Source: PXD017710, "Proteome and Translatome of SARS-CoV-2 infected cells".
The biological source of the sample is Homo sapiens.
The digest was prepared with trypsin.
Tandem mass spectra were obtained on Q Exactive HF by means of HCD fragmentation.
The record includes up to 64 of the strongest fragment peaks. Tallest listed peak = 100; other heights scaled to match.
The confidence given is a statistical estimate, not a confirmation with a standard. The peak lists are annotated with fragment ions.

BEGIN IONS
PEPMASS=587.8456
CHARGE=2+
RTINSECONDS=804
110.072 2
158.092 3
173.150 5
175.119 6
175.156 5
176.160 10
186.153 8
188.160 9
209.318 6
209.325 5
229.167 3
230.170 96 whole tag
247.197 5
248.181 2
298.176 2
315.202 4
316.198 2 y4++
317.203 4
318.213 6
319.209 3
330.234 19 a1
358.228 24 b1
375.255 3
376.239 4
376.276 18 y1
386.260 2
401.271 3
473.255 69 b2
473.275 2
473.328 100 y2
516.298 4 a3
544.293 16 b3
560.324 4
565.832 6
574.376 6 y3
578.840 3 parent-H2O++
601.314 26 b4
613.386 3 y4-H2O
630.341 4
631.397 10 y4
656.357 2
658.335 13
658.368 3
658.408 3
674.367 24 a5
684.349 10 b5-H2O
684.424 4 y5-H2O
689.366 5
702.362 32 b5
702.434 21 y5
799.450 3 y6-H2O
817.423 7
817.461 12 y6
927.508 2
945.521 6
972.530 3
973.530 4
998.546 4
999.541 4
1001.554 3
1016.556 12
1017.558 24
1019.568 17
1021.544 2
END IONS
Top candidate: [+229.1629]-QDAGTPK[+229.1629]
Confidence: secure, 99%
Elemental formula: C45[13C]8H89N11[15N]2O16
Backbone bonds with an ion: 6 of 6
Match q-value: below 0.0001
Observed mass: 1173.677 Da
Residues whose order the peaks leave open: none